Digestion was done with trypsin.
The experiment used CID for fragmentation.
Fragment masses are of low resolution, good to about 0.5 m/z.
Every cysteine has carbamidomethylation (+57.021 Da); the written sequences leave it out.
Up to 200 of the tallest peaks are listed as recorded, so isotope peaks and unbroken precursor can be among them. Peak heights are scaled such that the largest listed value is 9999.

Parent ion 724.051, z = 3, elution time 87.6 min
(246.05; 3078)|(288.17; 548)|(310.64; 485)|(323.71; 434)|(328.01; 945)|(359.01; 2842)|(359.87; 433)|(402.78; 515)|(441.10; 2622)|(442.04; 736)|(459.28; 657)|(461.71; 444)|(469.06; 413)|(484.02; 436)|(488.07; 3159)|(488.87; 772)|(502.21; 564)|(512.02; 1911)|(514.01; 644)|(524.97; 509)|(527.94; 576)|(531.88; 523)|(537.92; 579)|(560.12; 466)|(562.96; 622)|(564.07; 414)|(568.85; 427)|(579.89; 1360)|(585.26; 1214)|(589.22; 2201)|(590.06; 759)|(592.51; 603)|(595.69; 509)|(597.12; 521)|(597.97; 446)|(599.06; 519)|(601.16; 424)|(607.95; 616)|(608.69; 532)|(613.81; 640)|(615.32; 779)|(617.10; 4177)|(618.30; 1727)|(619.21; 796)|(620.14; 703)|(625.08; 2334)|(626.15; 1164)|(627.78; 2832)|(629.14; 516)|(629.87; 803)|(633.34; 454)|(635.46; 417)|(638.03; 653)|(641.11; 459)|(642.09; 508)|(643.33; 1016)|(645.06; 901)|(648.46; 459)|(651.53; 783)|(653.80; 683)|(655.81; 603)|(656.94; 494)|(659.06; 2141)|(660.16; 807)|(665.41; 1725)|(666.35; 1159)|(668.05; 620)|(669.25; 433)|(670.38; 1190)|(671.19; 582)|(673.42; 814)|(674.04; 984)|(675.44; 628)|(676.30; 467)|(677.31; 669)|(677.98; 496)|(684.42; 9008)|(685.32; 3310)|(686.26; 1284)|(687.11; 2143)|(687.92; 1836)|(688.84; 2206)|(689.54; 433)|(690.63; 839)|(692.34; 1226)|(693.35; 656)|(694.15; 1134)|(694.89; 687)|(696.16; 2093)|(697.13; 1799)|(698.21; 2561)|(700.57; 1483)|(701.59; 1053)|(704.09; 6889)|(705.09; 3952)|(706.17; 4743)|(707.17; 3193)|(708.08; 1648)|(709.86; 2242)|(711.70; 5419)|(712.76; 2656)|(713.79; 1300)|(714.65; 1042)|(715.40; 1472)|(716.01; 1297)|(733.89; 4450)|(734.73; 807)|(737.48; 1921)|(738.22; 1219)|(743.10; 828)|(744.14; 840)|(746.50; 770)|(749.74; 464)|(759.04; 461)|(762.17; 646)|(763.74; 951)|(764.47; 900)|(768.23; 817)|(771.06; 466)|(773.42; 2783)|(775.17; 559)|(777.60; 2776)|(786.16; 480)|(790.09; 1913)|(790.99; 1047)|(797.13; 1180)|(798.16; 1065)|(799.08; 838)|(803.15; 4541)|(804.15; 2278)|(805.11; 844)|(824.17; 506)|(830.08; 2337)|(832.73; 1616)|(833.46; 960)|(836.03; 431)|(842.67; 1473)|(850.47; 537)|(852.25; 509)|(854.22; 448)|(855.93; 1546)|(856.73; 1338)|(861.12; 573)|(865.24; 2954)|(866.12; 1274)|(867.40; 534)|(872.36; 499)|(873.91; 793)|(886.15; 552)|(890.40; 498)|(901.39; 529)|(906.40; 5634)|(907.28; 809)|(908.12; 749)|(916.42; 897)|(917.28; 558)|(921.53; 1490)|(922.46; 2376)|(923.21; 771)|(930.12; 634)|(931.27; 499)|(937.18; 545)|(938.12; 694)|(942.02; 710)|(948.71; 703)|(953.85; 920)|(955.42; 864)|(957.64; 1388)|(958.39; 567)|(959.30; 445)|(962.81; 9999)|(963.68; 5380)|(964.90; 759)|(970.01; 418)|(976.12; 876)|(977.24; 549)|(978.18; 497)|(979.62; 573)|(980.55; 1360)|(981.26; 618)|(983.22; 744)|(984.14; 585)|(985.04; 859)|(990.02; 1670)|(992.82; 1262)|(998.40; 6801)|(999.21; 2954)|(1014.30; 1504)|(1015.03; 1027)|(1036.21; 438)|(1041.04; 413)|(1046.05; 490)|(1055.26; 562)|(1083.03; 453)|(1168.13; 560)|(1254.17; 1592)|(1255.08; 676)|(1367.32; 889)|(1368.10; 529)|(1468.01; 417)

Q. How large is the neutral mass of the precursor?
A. Using (m/z − 1.00728) × 3, the mass is 2169.131 Da.

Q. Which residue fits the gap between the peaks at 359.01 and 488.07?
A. The gap is 129.06, which matches glutamate (E), residue mass 129.04.

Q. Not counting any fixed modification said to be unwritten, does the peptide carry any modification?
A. Modifications to report: none.

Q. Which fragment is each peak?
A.
246.05	y2+ +AR
359.01	y3+ +L
488.07	y4+ +E
617.10	y5+ +E
704.09	y6+ +S
803.15	y7+ +V
916.42	y8+ +I
773.42	y15++
830.08	y16++ +L
865.24	y17++ +A
957.64	y19++ +AI
992.82	y20++ +A
328.01	b4+
441.10	b5+ +I
512.02	b6+ +A
625.08	b7+ +L
696.16	b8+ +A
797.13	b9+ +T
854.22	b10+ +G
983.22	b11+ +E
627.78	b14++ +AAE
684.42	b15++ +I
733.89	b16++ +V
906.40	b19++ +SEE
962.81	b20++ +L
998.40	b21++ +A
687.11	y13++ or y6-NH3+
359.87	y3+ M+1
442.04	b5+ M+1
488.87	y4+ M+1
626.15	b7+ M+1
705.09	y6+ M+1
804.15	y7+ M+1
917.28	y8+ M+1
984.14	b11+ M+1

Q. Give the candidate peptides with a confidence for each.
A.
1. GQAAIALATGEAAEIVSEELAR | 0.99

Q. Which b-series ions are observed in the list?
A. b4, b5, b6, b7, b8, b9, b10, b11, b14, b15, b16, b19, b20 and b21.

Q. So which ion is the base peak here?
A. That's b20++ at m/z 962.81, in other words the first 20 residues (GQAAIALATGEAAEIVSEEL), charge 2+.

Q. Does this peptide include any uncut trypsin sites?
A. No site was missed.

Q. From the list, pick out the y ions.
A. y2, y3, y4, y5, y6, y7, y8, y15, y16, y17, y19 and y20.